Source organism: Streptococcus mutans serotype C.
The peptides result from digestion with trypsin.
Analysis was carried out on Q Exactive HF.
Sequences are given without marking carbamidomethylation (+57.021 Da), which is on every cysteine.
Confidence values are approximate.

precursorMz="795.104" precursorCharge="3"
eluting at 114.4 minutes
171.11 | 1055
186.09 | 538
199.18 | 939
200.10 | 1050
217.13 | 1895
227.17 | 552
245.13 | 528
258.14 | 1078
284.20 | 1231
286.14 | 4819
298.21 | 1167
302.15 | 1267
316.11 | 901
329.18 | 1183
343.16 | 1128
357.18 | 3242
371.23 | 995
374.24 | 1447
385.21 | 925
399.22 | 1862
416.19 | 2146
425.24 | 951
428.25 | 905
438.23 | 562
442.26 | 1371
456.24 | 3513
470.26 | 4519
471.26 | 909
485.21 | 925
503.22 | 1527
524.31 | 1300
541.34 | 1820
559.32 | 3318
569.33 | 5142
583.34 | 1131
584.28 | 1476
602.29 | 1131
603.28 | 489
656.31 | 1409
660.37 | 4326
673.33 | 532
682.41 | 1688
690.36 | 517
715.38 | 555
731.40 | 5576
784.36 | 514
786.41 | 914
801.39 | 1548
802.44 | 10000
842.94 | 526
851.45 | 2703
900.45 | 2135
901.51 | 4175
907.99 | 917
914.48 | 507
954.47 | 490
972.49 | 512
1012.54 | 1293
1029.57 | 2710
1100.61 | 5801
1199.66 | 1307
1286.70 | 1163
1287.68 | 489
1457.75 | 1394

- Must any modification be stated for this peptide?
  None.

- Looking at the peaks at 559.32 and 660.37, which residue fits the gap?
  Observed difference: 101.05. Matching residue: threonine (T). Residue mass: 101.05.

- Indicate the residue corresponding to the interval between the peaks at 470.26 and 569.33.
  The peaks are 99.07 apart, matching valine (V) with residue mass 99.07.

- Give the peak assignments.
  {"802.44": "y8", "1100.61": "y11", "731.40": "y7", "569.33": "b6", "286.14": "b3", "470.26": "b5", "660.37": "y6", "901.51": "y9", "559.32": "y5", "1029.57": "y10", "851.45": "y17^2", "416.19": "PFGN internal", "217.13": "PF-CO internal", "399.22": "b4", "541.34": "a6", "682.41": "b7", "503.22": "PFGNS internal", "374.24": "y3", "442.26": "a5", "1199.66": "y12", "1012.54": "y10-NH3", "302.15": "PFG internal", "284.20": "IAV internal", "298.21": "IIA internal", "1286.70": "y13", "602.29": "PFGNSV internal", "258.14": "a3", "171.11": "AV internal", "200.10": "AQ internal", "371.23": "a4", "199.18": "II-CO internal", "907.99": "y18^2", "227.17": "II internal", "186.09": "GQ internal", "245.13": "PF internal"}

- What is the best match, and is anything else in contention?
  GDIIAVLPFGNSVAQVAATGQNIK
Posterior probability: 0.99

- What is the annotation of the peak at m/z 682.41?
  The ion b7 gives the peak at m/z 682.41; it corresponds to the first 7 residues (GDIIAVL), charge 1+.

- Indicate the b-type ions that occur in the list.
  b3, b4, b5, b6 and b7.

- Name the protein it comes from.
  5'-nucleotidase C-terminal domain-containing protein (IGS65_002255, A0AAX1K3E7), residues 472 to 495.

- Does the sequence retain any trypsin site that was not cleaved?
  Missed sites: 0.